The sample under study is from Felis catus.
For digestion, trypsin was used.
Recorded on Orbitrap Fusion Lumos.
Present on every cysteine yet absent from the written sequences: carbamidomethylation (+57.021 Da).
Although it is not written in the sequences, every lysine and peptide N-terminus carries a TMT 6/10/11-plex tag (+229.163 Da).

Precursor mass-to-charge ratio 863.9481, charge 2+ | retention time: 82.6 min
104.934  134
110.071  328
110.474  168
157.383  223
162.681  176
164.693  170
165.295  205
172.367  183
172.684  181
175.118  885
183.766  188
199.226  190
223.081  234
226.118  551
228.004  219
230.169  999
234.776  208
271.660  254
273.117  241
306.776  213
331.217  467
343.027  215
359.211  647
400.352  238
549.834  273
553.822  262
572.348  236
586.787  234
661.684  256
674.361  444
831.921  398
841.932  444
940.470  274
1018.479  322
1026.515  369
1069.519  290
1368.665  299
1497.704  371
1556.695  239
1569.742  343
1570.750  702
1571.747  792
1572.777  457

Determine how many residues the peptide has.
Number of residues: 13.

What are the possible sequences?
EWIECAHGIGGIR
How sure: 99%

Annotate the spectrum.
175.118 (y(1)); 572.348 (y(6)); 940.470 (y(9)); 1069.519 (y(10)); 1368.665 (y(12)); 359.211 (b(1)); 1018.479 (b(6)); 331.217 (a(1)); 110.071 (immonium H); 230.169 (whole tag)

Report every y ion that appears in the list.
y1, y6, y9, y10 and y12.